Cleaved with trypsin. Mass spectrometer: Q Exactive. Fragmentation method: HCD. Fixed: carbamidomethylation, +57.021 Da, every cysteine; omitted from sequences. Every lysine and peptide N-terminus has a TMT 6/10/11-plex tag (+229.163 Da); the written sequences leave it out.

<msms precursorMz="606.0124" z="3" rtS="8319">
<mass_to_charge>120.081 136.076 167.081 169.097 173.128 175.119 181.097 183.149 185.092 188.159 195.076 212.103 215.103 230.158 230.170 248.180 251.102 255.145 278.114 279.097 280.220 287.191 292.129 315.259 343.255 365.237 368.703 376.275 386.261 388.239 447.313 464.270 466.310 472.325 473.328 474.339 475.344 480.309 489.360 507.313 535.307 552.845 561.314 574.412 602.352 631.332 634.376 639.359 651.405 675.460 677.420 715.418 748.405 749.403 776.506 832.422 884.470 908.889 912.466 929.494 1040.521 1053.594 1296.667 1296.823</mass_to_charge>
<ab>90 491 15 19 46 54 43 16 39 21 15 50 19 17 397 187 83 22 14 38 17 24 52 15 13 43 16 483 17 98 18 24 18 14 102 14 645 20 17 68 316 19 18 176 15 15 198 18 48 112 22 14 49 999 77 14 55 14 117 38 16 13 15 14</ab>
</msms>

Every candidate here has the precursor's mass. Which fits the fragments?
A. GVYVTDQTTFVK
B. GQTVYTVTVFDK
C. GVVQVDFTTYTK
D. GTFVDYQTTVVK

Best fit: D

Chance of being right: 99%
Peak identities: 120.081 imm(F); 136.076 imm(Y); 215.103 int. VD; 230.170 cleaved tag; 251.102 int. DY-CO; 279.097 int. DY; 287.191 b1; 292.129 int. YQ; 376.275 y1; 388.239 b2; 475.344 y2; 507.313 a3; 535.307 b3; 574.412 y3; 634.376 b4; 675.460 y4; 749.403 b5; 776.506 y5; 884.470 a6; 912.466 b6; 1040.521 b7